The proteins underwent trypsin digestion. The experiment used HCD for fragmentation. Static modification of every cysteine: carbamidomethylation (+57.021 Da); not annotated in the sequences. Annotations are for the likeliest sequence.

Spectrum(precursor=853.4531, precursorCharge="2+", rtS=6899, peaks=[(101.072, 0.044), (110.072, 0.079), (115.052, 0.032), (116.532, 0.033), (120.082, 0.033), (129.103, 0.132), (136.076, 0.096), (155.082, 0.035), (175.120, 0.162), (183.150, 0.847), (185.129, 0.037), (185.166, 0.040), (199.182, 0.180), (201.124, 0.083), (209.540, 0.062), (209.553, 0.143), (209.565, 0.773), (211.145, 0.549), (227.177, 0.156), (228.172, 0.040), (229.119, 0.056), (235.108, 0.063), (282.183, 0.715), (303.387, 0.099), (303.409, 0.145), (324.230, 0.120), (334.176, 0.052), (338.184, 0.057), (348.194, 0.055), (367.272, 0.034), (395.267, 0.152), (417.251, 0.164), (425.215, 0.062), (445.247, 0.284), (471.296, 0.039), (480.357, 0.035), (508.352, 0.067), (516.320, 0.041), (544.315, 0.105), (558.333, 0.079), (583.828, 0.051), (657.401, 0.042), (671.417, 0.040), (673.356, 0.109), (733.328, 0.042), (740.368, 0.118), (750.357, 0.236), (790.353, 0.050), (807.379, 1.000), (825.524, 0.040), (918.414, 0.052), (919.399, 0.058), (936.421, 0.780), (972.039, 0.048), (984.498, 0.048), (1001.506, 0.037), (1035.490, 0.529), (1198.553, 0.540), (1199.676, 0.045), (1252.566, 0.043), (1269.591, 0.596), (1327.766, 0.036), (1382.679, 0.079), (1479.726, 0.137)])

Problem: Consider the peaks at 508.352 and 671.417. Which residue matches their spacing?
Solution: With a residue mass of 163.063, tyrosine (Y) matches the gap of 163.065.

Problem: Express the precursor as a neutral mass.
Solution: Neutral mass: 1704.892 Da; formula: (m/z − 1.00728) × 2.

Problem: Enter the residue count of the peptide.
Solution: 15 residues.

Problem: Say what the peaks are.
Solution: [(807.379, "y7"), (183.150, "internal LP-CO"), (936.421, "y8"), (282.183, "internal PIA"), (1269.591, "y11"), (211.145, "internal LP"), (1198.553, "y10"), (1035.490, "y9"), (445.247, "internal PIAY"), (750.357, "y6"), (199.182, "a2"), (175.120, "y1"), (227.177, "b2"), (395.267, "internal LPIA"), (1479.726, "y13"), (324.230, "b3"), (740.368, "y13++"), (673.356, "internal PIAYVE"), (544.315, "internal PIAYV"), (136.076, "Y immonium"), (201.124, "internal VE-CO"), (1382.679, "y12"), (508.352, "b5"), (235.108, "internal AY"), (425.215, "y3"), (919.399, "y8-NH3"), (338.184, "y2"), (229.119, "internal VE"), (348.194, "internal IAY"), (334.176, "internal AYV"), (918.414, "y8-H2O"), (790.353, "y7-NH3"), (1252.566, "y11-NH3"), (733.328, "y6-NH3"), (671.417, "b6"), (185.129, "internal IA"), (480.357, "a5"), (155.082, "internal GP")]

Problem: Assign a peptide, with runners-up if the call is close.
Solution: LLPIAYVEGPNNSYR
Posterior probability: 99%

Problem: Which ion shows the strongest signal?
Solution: Peak at m/z 807.379, assigned y7: the last 7 residues (GPNNSYR), charge 1+.

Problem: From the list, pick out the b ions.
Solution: b2, b3, b5 and b6.